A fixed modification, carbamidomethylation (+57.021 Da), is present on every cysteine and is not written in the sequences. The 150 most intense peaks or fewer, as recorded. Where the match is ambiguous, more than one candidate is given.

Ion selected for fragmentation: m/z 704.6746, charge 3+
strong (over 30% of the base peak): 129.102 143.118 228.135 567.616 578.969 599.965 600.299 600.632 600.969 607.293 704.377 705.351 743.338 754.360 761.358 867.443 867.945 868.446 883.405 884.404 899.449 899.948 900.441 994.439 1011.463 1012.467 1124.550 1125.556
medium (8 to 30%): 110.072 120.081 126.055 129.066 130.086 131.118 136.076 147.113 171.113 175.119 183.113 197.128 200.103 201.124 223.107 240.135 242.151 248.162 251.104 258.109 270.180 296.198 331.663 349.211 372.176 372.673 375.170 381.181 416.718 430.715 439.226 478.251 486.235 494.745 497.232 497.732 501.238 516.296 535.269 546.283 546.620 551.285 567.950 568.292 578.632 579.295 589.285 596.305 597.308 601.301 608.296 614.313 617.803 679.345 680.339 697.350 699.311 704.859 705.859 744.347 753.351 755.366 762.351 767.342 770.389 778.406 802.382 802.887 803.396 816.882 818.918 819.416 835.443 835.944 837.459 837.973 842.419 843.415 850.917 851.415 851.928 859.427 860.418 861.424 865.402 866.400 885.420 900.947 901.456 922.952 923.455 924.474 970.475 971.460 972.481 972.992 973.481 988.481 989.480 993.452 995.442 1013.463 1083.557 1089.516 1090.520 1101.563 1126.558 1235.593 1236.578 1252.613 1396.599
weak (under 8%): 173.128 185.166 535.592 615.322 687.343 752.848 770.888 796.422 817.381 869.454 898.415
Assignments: 883.41: y7, 1011.46: y8, 754.36: y6, 1124.55: y9, 1125.56: y9 M+1, 994.44: y8-NH3, 129.10: y1-H2O, 884.40: y7 M+1, 1012.47: y8 M+1, 743.34: b6-H2O, 607.29: y5, 228.14: internal VQ, 761.36: b6, 988.48: b8, 120.08: immonium F, 995.44: y8-NH3 M+1, 866.40: y7-H2O M+1, 860.42: b7, 478.25: y4, 865.40: y7-H2O, 755.37: y6 M+1, 372.18: b6-H2O++, 240.14: b2-H2O, 596.31: b5-H2O, 349.21: y3, 842.42: b7-H2O, 242.15: internal QL, 989.48: b8 M+1, 147.11: y1, 697.35: b6-CH4SO, 614.31: b5, 248.16: y2, 1252.61: y10, 1013.46: y8 M+2, 971.46: b8-NH3, 497.23: y8-H2O++, 494.75: b8++, 861.42: b7 M+1, 744.35: b6-H2O M+1, 617.80: y10-H2O++, 1235.59: y10-NH3, 993.45: y8-H2O, 375.17: internal M[+15.9949]VQ, 970.48: b8-H2O, 551.29: b9++, 843.42: b7-H2O M+1, 1101.56: b9, 258.11: internal QE, 381.18: b6++, 497.73: y8-H2O++ M+1, 372.67: b6-NH3++, 608.30: y5 M+1, 430.72: b7++, 501.24: b4, 589.29: y5-H2O, 597.31: b5-H2O M+1, 130.09: y1-NH3, 486.24: b8-NH3++, 1083.56: b9-H2O, 1126.56: y9 M+2, 615.32: b5 M+1, 796.42: b7-CH4SO
Putative IDs:
  EKQDLM[+15.9949]VQLQEFEETTK	almost certain
Modifications: oxidation on M6
Molecular formula: C90H146N22O34S
Precursor error: -3.4 ppm
Bonds covered: 13 of 16
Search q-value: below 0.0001
Precursor neutral mass: 2111.002 Da

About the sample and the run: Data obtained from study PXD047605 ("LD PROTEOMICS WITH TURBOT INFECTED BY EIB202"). In terms of species, the sample is from Scophthalmus maximus. Sample details: material: liver lipid droplets; time: 48 hours post-injection; treatment: PBS injection (control). Peptides were generated by digestion with trypsin. Instrument used: Q Exactive HF. Fragmentation used: HCD.